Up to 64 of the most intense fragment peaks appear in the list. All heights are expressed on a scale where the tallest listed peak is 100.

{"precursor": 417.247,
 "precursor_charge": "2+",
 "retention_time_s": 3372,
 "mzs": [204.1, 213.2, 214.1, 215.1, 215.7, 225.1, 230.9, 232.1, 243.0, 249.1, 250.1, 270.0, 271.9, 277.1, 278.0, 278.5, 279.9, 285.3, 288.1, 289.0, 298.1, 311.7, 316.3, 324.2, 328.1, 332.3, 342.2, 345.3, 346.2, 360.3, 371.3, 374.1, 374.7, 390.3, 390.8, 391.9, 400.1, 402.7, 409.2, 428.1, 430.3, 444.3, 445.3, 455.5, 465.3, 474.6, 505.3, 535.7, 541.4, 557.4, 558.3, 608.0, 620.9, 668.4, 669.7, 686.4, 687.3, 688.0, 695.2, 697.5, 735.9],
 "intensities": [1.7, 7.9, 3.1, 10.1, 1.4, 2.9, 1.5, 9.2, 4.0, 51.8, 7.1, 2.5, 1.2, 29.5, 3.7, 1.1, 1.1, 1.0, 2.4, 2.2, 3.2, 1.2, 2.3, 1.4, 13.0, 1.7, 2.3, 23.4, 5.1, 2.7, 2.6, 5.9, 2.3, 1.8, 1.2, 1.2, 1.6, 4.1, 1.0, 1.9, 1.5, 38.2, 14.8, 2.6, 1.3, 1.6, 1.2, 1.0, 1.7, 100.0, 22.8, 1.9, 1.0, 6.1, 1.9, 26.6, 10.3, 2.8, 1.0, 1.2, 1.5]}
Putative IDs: {"FELVLGR": 0.99}
Formula: C39H64N10O10; Theoretical neutral mass: 832.4807 Da; Share of listed intensity explained: 73%; Cleavages seen: 5 of 6; Stretches of unproven order: G6-R7
Explained peaks: 232.1 [y2]; 345.3 [y3]; 444.3 [y4]; 557.4 [y5]; 686.4 [y6]; 277.1 [b2]; 215.1 [y2-NH3]; 668.4 [y6-H2O]; 249.1 [a2]; 445.3 [y4 M+1]; 558.3 [y5 M+1]; 687.3 [y6 M+1]

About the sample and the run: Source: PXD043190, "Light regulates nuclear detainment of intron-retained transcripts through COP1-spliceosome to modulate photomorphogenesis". Source organism: Arabidopsis thaliana. Recorded for this sample: genotype: DCS6 overexpression (YFP tag); treatment: immunoprecipitation bait DCS6 (YFP tag). Enzyme: trypsin. Instrument: Orbitrap Fusion (fragmentation by HCD). MS2 resolution: low (0.5 m/z tolerance).